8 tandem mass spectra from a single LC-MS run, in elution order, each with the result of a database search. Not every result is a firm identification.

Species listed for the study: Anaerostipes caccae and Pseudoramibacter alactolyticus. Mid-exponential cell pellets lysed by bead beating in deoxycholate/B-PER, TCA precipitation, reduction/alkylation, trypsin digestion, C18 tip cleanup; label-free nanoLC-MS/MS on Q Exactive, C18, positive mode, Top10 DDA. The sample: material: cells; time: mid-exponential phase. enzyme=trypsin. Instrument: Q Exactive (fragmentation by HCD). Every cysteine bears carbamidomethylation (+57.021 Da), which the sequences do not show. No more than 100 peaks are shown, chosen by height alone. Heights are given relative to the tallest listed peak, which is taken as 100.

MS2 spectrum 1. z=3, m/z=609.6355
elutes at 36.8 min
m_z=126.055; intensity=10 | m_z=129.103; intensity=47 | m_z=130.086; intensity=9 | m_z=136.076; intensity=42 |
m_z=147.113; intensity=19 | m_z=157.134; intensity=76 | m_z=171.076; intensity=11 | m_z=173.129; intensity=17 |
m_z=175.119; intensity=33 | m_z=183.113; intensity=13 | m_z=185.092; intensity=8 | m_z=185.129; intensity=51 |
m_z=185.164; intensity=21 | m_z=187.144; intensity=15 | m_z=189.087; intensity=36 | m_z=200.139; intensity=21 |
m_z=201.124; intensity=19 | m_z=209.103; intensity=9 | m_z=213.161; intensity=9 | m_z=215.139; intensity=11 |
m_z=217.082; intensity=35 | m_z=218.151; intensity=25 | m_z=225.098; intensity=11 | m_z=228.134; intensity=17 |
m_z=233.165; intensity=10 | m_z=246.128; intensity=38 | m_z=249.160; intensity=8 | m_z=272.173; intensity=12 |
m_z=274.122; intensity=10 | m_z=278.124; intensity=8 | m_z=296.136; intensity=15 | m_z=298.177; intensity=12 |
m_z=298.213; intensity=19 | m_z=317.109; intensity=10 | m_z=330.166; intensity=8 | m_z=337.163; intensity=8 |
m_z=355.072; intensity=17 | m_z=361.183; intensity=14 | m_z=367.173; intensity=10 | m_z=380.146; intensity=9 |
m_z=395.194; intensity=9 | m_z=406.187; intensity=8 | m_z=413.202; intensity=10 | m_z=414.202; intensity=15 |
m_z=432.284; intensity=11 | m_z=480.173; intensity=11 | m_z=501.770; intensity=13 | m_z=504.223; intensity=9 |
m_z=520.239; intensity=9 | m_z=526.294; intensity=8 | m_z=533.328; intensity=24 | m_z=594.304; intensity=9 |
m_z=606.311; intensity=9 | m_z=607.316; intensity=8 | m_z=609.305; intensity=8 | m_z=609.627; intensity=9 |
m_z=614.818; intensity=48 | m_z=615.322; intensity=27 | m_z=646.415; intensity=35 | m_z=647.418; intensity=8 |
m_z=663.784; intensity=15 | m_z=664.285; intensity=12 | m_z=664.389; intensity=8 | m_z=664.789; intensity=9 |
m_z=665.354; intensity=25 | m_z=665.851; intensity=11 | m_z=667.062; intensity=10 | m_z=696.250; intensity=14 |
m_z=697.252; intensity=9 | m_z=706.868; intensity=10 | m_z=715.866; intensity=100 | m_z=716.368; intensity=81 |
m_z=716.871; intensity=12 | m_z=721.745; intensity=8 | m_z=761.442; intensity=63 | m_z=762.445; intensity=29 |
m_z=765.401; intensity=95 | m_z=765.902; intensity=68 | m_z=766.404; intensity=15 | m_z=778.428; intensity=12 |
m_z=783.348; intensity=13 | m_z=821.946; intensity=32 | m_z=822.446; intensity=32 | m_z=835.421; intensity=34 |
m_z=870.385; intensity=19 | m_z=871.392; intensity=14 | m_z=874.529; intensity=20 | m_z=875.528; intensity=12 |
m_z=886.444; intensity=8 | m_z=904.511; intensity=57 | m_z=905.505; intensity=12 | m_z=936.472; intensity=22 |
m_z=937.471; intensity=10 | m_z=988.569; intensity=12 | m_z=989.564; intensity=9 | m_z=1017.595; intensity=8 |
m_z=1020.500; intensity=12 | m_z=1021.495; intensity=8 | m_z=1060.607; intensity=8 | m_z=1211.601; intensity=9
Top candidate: SEYSNDAANLDLTTIAK as its M+1 isotope (confident, 99%)
Labelled peaks: 129.103 (y1-H2O) | 130.086 (y1-NH3) | 136.076 (Imm-Y) | 147.113 (y1) | 189.087 (a2) | 200.139 (y2-H2O) | 201.124 (y2-NH3) | 217.082 (b2) | 218.151 (y2) | 317.109 (int(SND)) | 330.166 (int(DLT)) | 380.146 (b3) | 414.202 (int(ANLD)) | 432.284 (y4) | 480.173 (int(YSND)) | 533.328 (y5) | 609.305 (parent³⁺) | 614.818 (y12-NH3²⁺) | 615.322 (y12-NH3²⁺ isotope) | 646.415 (y6) | 647.418 (y6 isotope) | 696.250 (b6) | 697.252 (b6 isotope) | 761.442 (y7) | 762.445 (y7 isotope) | 874.529 (y8) | 875.528 (y8 isotope) | 988.569 (y9) | 989.564 (y9 isotope)

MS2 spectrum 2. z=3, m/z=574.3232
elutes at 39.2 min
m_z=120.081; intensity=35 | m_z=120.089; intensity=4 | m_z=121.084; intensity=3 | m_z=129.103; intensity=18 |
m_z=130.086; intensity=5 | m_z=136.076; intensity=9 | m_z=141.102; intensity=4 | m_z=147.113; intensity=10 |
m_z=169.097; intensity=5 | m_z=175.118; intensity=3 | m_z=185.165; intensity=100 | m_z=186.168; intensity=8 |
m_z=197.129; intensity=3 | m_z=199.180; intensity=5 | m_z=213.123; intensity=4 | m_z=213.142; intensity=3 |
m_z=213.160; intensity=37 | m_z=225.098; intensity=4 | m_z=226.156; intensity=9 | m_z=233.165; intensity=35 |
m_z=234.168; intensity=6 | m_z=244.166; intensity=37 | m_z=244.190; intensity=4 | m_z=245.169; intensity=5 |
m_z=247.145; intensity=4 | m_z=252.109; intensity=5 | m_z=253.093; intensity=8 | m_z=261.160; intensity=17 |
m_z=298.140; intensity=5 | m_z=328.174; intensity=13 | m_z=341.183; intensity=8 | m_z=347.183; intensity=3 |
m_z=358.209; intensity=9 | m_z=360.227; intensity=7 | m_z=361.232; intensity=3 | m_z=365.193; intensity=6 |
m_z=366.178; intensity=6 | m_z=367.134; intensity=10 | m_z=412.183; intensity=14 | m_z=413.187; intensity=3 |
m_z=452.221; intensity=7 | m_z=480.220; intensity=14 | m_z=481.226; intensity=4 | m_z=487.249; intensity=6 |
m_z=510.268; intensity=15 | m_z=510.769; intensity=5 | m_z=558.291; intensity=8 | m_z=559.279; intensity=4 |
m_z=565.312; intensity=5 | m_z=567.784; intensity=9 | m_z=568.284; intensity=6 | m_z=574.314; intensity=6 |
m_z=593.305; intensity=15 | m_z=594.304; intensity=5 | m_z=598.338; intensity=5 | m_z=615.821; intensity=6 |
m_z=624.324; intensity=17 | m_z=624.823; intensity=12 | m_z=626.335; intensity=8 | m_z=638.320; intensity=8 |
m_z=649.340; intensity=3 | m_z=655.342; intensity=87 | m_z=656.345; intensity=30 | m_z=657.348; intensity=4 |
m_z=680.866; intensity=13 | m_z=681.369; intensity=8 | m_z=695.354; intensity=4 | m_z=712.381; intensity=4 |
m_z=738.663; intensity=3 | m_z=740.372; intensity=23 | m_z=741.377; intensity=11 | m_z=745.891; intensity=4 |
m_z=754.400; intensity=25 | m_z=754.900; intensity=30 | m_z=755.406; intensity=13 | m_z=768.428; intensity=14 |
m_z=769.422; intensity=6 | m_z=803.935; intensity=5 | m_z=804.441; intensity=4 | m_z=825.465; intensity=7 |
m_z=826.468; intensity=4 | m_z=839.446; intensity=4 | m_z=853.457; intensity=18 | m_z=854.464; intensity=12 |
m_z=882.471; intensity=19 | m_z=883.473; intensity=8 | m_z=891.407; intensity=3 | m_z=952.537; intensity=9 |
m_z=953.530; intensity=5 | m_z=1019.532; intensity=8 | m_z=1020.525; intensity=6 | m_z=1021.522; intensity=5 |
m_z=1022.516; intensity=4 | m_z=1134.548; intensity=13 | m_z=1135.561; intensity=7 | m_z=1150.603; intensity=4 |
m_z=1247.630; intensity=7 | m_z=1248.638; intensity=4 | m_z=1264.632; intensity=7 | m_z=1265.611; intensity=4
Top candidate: LVFIIDHNIPAENPK as its M+1 isotope (confident, 99%)
Labelled peaks: 120.081 (Imm-F) | 121.084 (Imm-F isotope) | 129.103 (y1-H2O) | 130.086 (y1-NH3) | 141.102 (int(PA-CO)) | 147.113 (y1) | 169.097 (int(PA)) | 185.165 (a2) | 186.168 (a2 isotope) | 213.160 (b2) | 225.098 (int(DH-CO)) | 226.156 (y2-H2O) | 233.165 (int(FI-CO)) | 234.168 (int(FI-CO) isotope) | 244.166 (y2) | 245.169 (y2 isotope) | 247.145 (int(VF)) | 252.109 (int(HN)) | 253.093 (int(DH)) | 261.160 (int(FI)) | 298.140 (int(PAE)) | 328.174 (y6²⁺) | 341.183 (y3-NH3) | 358.209 (y3) | 360.227 (b3) | 361.232 (b3 isotope) | 365.193 (int(HNI)) | 366.178 (int(IDH)) | 367.134 (int(DHN)) | 412.183 (int(PAEN)) | 413.187 (int(PAEN) isotope) | 480.220 (int(IDHN)) | 481.226 (int(IDHN) isotope) | 487.249 (y4) | 510.268 (y9²⁺) | 510.769 (y9²⁺ isotope) | 558.291 (y5) | 567.784 (y10²⁺) | 568.284 (y10²⁺ isotope) | 624.324 (y11²⁺) | 624.823 (y11²⁺ isotope) | 638.320 (y6-NH3) | 655.342 (y6) | 656.345 (y6 isotope) | 657.348 (y6 2nd isotope) | 680.866 (y12²⁺) | 681.369 (y12²⁺ isotope) | 745.891 (y13-NH3²⁺) | 754.400 (y13²⁺) | 754.900 (y13²⁺ isotope) | 755.406 (y13²⁺ 2nd isotope) | 768.428 (y7) | 803.935 (y14²⁺) | 804.441 (y14²⁺ isotope) | 882.471 (y8) | 883.473 (y8 isotope) | 952.537 (b8) | 1019.532 (y9) | 1134.548 (y10) | 1135.561 (y10 isotope) | 1247.630 (y11) | 1248.638 (y11 isotope)

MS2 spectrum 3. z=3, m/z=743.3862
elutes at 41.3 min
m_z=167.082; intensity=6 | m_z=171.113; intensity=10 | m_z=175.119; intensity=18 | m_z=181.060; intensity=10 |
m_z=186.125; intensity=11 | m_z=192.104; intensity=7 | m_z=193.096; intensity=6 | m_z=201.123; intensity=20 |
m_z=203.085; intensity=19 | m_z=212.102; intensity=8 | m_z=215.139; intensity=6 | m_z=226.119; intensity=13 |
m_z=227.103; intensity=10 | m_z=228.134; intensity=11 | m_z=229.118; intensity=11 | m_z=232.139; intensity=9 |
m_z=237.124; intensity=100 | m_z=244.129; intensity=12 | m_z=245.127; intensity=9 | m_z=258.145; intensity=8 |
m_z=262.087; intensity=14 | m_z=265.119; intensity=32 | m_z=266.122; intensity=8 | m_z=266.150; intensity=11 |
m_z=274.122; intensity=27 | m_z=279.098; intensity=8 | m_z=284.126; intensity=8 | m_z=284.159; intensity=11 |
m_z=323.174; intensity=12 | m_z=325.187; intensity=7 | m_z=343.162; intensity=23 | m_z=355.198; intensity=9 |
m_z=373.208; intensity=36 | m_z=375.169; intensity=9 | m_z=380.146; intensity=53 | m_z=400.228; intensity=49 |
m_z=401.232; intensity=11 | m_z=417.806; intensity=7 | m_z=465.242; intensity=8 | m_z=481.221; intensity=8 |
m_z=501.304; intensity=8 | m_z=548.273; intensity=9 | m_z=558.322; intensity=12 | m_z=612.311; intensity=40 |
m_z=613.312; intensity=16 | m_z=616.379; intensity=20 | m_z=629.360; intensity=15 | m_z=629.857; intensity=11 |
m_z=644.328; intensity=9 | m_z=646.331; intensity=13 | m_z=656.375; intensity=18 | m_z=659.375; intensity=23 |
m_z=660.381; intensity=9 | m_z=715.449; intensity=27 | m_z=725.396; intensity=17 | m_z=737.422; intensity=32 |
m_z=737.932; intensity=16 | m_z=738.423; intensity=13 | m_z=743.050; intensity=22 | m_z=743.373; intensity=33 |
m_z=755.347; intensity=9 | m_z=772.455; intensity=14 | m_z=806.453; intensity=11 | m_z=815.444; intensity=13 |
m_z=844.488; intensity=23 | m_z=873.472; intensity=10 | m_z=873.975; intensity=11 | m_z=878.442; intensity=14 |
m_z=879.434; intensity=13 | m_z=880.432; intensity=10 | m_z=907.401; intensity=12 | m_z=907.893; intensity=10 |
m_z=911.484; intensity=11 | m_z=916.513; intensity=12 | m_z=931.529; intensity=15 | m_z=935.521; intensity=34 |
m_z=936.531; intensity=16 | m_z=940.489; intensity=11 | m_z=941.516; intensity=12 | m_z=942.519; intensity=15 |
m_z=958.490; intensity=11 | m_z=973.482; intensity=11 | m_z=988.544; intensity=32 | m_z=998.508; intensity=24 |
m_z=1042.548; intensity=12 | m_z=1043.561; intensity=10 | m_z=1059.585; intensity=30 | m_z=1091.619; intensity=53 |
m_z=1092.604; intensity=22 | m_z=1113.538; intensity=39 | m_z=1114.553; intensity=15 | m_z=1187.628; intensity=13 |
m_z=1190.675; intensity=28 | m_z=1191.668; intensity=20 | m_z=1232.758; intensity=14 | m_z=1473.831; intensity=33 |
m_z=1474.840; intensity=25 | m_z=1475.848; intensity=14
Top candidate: TYDINM[+15.9949]PSVVGVYLTGKPEK as its M+1 isotope (confident, 98%)
Labelled peaks: 237.124 (a2) | 258.145 (y2-H2O) | 265.119 (b2) | 266.122 (b2 isotope) | 266.150 (int(PSV-H2O)) | 284.159 (int(PSV)) | 343.162 (int(DIN)) | 355.198 (y3-H2O) | 373.208 (y3) | 375.169 (int(INM[+15.9949])) | 380.146 (b3) | 501.304 (y4) | 558.322 (y5) | 659.375 (y6) | 660.381 (y6 isotope) | 737.422 (y14²⁺) | 743.050 (parent³⁺) | 772.455 (y7) | 935.521 (y8) | 936.531 (y8 isotope) | 1091.619 (y10) | 1190.675 (y11) | 1191.668 (y11 isotope) | 1473.831 (y14) | 1474.840 (y14 isotope) | 1475.848 (y14 2nd isotope)

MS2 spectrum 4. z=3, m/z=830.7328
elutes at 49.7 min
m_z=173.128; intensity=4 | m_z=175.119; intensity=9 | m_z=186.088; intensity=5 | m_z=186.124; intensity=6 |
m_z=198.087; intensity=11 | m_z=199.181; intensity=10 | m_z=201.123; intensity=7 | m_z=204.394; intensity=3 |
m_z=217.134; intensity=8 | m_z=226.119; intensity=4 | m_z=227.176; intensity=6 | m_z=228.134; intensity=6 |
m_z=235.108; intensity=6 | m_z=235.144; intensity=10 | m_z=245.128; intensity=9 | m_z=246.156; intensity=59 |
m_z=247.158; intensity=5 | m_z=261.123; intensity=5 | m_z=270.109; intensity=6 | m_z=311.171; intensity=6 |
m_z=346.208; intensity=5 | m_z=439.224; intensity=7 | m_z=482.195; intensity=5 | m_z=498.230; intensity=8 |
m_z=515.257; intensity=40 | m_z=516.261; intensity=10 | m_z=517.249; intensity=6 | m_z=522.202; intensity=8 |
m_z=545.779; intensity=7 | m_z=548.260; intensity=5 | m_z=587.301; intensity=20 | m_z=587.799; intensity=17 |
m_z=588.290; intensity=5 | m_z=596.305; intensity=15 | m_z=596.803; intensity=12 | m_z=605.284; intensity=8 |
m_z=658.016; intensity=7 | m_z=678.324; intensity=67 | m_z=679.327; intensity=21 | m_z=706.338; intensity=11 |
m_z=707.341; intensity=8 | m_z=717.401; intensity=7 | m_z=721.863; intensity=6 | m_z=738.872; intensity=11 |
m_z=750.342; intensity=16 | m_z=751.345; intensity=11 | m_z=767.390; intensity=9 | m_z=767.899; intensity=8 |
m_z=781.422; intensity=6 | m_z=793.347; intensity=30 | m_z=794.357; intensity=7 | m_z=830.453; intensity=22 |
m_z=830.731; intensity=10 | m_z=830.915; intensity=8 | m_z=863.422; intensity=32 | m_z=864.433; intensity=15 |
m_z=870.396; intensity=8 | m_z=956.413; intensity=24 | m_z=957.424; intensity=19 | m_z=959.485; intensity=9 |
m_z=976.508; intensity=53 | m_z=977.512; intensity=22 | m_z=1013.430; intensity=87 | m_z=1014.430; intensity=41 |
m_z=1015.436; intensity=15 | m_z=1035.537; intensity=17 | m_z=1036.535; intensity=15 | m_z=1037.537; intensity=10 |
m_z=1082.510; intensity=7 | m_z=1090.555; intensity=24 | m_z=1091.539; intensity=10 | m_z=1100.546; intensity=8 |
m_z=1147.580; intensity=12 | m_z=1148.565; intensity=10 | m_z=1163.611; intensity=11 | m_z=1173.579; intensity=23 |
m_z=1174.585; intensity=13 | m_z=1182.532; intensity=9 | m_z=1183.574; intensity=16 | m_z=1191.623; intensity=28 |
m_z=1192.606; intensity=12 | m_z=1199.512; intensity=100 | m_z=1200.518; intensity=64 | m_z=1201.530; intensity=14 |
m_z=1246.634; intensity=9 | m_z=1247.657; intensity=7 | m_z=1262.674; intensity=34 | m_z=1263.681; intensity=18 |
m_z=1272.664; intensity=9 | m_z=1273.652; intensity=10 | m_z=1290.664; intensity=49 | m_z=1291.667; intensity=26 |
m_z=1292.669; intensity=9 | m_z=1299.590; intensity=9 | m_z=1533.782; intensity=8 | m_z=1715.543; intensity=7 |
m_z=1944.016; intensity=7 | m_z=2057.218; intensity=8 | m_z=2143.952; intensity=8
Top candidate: VYSREDLLNTVWGYDYPGDAR as its M+1 isotope (confident, 99%)
Labelled peaks: 173.128 (int(TV-CO)) | 175.119 (y1) | 199.181 (int(LL-CO)) | 201.123 (int(TV)) | 227.176 (int(LL)) | 228.134 (int(LN)) | 235.144 (a2) | 245.128 (b2-H2O) | 246.156 (y2) | 247.158 (y2 isotope) | 261.123 (int(YP)) | 270.109 (int(PGD)) | 498.230 (y5-NH3) | 515.257 (y5) | 516.261 (y5 isotope) | 522.202 (int(WGYD)) | 545.779 (b9²⁺) | 587.301 (b10-H2O²⁺) | 587.799 (b10-H2O²⁺ isotope) | 596.305 (b10²⁺) | 596.803 (b10²⁺ isotope) | 678.324 (y6) | 679.327 (y6 isotope) | 738.872 (b12²⁺) | 750.342 (b6) | 751.345 (b6 isotope) | 767.390 (b13²⁺) | 793.347 (y7) | 794.357 (y7 isotope) | 863.422 (b7) | 864.433 (b7 isotope) | 956.413 (y8) | 957.424 (y8 isotope) | 959.485 (b8-NH3) | 976.508 (b8) | 977.512 (b8 isotope) | 1013.430 (y9) | 1014.430 (y9 isotope) | 1015.436 (y9 2nd isotope) | 1090.555 (b9) | 1173.579 (b10-H2O) | 1174.585 (b10-H2O isotope) | 1199.512 (y10) | 1200.518 (y10 isotope) | 1201.530 (y10 2nd isotope) | 1262.674 (a11) | 1263.681 (a11 isotope) | 1272.664 (b11-H2O) | 1273.652 (b11-NH3) | 1290.664 (b11) | 1291.667 (b11 isotope) | 1292.669 (b11 2nd isotope) | 1533.782 (b13)

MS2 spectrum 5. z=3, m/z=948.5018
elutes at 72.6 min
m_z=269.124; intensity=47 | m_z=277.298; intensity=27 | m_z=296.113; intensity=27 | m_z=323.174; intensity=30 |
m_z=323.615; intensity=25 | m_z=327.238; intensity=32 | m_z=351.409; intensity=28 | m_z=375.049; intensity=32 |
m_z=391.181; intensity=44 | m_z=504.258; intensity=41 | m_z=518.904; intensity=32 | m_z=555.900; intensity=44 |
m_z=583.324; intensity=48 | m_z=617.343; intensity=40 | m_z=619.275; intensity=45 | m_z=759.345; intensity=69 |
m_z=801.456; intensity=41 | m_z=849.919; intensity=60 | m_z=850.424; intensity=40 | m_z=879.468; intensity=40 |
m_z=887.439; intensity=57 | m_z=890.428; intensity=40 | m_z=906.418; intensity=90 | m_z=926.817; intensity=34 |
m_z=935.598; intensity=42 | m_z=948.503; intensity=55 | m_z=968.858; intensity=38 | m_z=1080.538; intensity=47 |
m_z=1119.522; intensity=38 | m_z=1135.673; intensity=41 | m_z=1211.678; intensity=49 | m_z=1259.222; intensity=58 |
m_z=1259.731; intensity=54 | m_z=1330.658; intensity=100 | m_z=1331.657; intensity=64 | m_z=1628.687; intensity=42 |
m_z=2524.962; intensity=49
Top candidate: LALFENIFPVPNGVSYNSYVLLDEK as its M+2 isotope (possible, 60%) / LALFENIFPVPN[+0.9840]GVSYNSYVLLDEK as its M+1 isotope (unlikely, 30%)
Labelled peaks (first sequence): 391.181 (y3) | 504.258 (y4) | 617.343 (y5) | 801.456 (b7) | 879.468 (y7) | 890.428 (y16-NH3²⁺) | 1080.538 (y9) | 1330.658 (y11) | 1331.657 (y11 isotope)

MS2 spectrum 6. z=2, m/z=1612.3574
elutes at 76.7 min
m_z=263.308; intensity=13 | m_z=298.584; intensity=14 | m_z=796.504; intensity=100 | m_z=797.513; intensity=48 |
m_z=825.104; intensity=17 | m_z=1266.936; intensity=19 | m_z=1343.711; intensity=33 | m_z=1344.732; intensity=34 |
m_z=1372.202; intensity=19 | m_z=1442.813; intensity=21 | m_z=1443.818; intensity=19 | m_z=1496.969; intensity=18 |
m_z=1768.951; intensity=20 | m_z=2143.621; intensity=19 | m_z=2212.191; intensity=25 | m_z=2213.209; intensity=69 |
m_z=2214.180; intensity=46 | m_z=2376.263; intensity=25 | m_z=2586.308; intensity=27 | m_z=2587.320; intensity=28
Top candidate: IVYTCPLYGGTVLQDVVMETSVPQIAVLR as its M+2 isotope (possible, 55%)
Labelled peaks: 796.504 (y7) | 797.513 (y7 isotope) | 1343.711 (y12) | 1442.813 (y13) | 1443.818 (y13 isotope) | 2212.191 (y21) | 2213.209 (y21 isotope)

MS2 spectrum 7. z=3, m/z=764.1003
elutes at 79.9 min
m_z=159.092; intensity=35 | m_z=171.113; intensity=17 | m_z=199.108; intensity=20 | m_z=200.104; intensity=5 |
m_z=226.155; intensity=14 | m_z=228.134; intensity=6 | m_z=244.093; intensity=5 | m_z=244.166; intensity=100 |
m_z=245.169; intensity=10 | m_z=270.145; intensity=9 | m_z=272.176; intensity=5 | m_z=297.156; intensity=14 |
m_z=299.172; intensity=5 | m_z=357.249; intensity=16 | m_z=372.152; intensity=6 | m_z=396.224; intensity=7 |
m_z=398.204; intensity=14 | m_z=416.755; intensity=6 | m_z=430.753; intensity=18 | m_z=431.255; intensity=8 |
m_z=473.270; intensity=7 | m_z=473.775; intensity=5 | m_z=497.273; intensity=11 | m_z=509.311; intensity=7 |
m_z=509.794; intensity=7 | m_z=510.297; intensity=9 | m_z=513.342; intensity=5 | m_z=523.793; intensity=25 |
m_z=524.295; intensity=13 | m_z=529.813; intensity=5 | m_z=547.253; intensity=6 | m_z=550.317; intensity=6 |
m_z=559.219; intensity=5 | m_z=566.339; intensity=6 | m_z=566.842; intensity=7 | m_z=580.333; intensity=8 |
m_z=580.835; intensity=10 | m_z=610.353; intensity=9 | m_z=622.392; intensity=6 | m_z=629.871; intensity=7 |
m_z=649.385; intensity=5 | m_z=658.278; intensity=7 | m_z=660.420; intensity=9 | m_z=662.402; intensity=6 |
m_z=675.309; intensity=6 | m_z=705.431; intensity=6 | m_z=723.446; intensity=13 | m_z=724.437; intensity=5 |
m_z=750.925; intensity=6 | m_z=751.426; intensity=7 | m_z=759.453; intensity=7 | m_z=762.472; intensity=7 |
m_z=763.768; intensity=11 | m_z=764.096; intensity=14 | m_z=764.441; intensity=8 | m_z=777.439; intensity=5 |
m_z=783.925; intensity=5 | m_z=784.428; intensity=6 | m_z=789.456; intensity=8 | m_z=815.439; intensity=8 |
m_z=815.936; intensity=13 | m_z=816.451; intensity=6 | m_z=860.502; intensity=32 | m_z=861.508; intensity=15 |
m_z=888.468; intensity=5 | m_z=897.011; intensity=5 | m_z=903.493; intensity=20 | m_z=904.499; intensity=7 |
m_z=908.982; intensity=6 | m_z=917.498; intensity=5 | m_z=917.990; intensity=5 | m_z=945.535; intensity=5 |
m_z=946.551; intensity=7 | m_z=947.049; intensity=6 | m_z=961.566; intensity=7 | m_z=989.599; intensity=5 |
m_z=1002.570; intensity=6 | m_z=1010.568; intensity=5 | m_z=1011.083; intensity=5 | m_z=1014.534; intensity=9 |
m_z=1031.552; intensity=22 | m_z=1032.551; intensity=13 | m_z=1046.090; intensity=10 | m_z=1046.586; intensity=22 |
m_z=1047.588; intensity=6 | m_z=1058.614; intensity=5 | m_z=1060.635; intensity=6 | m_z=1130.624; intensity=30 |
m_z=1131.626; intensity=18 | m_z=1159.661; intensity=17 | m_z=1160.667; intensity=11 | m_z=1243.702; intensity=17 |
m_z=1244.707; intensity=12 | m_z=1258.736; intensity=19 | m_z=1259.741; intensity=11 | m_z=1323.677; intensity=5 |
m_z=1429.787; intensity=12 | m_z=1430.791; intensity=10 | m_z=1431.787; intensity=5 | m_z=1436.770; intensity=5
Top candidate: TPAQVILHWLVQNEFGVIPK as its M+1 isotope (probable, 95%)
Labelled peaks: 159.092 (Imm-W) | 171.113 (a2) | 199.108 (b2) | 200.104 (int(AQ)) | 226.155 (y2-H2O) | 228.134 (int(QV)) | 244.093 (int(NE)) | 244.166 (y2) | 245.169 (y2 isotope) | 270.145 (b3) | 297.156 (int(PAQ)) | 299.172 (int(AQV)) | 357.249 (y3) | 372.152 (int(QNE)) | 396.224 (int(PAQV)) | 398.204 (b4) | 430.753 (b8²⁺) | 431.255 (b8²⁺ isotope) | 497.273 (b5) | 509.311 (int(PAQVI)) | 513.342 (y5) | 523.793 (b9²⁺) | 524.295 (b9²⁺ isotope) | 550.317 (int(ILHW)) | 580.333 (b10²⁺) | 580.835 (b10²⁺ isotope) | 610.353 (b6) | 622.392 (int(PAQVIL)) | 629.871 (b11²⁺) | 660.420 (y6) | 705.431 (b7-H2O) | 723.446 (b7) | 750.925 (b13²⁺) | 751.426 (b13²⁺ isotope) | 763.768 (parent³⁺) | 764.096 (parent³⁺ isotope) | 783.925 (y13²⁺) | 784.428 (y13²⁺ isotope) | 789.456 (y7) | 815.439 (b14²⁺) | 815.936 (b14²⁺ isotope) | 860.502 (b8) | 861.508 (b8 isotope) | 897.011 (y15²⁺) | 903.493 (y8) | 904.499 (y8 isotope) | 908.982 (b16-NH3²⁺) | 917.498 (b16²⁺) | 946.551 (y16²⁺) | 947.049 (y16²⁺ isotope) | 1010.568 (y17²⁺) | 1014.534 (y9-NH3) | 1031.552 (y9) | 1032.551 (y9 isotope) | 1046.090 (y18²⁺) | 1046.586 (b9) | 1047.588 (b9 isotope) | 1130.624 (y10) | 1131.626 (y10 isotope) | 1159.661 (b10) | 1160.667 (b10 isotope) | 1243.702 (y11) | 1244.707 (y11 isotope) | 1258.736 (b11) | 1259.741 (b11 isotope) | 1429.787 (y12) | 1430.791 (y12 isotope) | 1431.787 (y12 2nd isotope)

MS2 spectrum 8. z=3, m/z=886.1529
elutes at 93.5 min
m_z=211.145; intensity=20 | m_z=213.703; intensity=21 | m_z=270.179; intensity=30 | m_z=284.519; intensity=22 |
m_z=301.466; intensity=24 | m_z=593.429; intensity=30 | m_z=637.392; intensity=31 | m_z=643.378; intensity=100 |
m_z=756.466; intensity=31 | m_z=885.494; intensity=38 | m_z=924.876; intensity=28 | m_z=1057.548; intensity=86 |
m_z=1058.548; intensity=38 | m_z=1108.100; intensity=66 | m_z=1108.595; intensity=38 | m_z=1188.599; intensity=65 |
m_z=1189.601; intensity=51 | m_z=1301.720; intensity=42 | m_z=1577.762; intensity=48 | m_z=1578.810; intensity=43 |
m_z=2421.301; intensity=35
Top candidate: VGIATPIIAEIFEIMGDEIPEAAKK as its M+1 isotope (probable, 90%)
Labelled peaks: 211.145 (int(PI)) | 270.179 (b3) | 637.392 (int(PIIAEI)) | 643.378 (y6) | 756.466 (y7) | 1057.548 (y10) | 1058.548 (y10 isotope) | 1188.599 (y11) | 1189.601 (y11 isotope) | 1577.762 (y14)